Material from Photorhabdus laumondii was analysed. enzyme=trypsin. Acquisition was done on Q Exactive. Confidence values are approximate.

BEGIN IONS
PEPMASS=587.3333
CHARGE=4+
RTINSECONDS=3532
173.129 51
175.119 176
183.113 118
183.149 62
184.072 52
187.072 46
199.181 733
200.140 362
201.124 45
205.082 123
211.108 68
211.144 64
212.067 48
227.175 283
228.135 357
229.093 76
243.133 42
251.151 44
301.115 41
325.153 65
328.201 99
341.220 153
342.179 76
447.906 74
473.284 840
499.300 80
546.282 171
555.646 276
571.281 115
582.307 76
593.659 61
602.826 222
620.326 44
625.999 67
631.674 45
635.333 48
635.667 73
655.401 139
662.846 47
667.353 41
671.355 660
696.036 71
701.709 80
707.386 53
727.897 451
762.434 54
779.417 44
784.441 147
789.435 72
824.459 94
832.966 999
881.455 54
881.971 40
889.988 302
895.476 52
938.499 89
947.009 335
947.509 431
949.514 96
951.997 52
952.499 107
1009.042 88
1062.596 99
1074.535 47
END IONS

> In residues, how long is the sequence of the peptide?
A total of 20 residues.

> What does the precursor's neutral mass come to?
Using (m/z − 1.00728) × 4, the mass is 2345.304 Da.

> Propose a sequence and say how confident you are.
{"LLNLNNPLIHISSFDRPNIR": "firm, 99%"}

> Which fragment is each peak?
[(832.966, "y14^2"), (199.181, "a2"), (671.355, "y11^2"), (727.897, "y12^2"), (947.509, "y16^2 iso1"), (200.140, "int LN-CO"), (228.135, "int LN"), (947.009, "y16^2"), (889.988, "y15^2"), (227.175, "b2"), (555.646, "y14^3"), (602.826, "y10^2"), (175.119, "y1"), (546.282, "y9^2"), (341.220, "b3"), (784.441, "y13^2"), (655.401, "y5"), (183.113, "int IS-H2O"), (328.201, "y5^2"), (824.459, "y14-NH3^2"), (938.499, "y16-NH3^2"), (499.300, "y4"), (342.179, "int NLN"), (229.093, "int NN"), (447.906, "y11^3"), (211.144, "int PL"), (183.149, "int PL-CO"), (593.659, "y15^3"), (707.386, "y18^3"), (173.129, "int IS-CO"), (1074.535, "y9-NH3"), (662.846, "y11-NH3^2"), (201.124, "int IS"), (631.674, "y16^3"), (251.151, "int IH")]

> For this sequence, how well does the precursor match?
+3.1 ppm, based on a calculated m/z of 587.3315.

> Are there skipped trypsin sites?
None were missed.